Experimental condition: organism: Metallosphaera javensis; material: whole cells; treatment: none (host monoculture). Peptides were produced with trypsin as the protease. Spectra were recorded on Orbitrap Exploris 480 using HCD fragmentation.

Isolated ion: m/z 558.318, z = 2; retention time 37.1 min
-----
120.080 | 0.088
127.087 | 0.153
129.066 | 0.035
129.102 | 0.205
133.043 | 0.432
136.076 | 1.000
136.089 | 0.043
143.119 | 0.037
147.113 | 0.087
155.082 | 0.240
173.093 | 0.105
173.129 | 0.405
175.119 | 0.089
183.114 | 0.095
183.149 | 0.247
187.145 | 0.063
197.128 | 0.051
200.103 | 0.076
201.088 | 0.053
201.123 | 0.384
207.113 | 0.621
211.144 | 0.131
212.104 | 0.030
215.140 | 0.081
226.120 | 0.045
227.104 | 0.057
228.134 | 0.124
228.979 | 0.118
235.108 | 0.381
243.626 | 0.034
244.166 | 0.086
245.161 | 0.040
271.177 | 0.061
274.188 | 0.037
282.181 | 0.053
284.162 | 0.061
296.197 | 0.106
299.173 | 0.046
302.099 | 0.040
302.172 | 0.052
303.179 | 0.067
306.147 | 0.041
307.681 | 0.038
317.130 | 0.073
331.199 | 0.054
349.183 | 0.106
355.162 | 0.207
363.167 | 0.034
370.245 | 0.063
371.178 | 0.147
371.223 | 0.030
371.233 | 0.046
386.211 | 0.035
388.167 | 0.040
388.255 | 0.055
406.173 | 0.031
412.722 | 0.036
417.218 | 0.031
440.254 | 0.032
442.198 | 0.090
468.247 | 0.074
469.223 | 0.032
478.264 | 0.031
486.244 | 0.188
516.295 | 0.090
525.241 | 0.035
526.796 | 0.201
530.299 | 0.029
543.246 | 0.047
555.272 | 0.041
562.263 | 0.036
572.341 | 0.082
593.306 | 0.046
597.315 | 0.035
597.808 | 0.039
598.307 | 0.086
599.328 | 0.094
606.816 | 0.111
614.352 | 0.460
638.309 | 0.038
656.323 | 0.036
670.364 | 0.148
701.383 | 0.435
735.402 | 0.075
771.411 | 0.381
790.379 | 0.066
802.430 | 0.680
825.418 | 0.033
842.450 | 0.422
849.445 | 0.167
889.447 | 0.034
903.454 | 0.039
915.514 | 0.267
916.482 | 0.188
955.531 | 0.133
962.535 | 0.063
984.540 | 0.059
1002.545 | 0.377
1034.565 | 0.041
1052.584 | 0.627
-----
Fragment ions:
129.102	y1-H2O+
147.113	y1+
173.129	a2+
183.114	b2-H2O+
201.123	b2+
284.162	int(SIT-H2O)
296.197	b3-H2O+
302.172	int(SIT)
307.681	y5++
355.162	int(PEQ)
370.245	y3-H2O+
371.233	y3-NH3+
388.255	y3+
468.247	int(PEQI)
614.352	y5+
701.383	y6+
802.430	y7+
915.514	y8+
984.540	y9-H2O+
1002.545	y9+
Likeliest peptide: ISITSPEQIK, probability 0.99
Intensity explained: 31%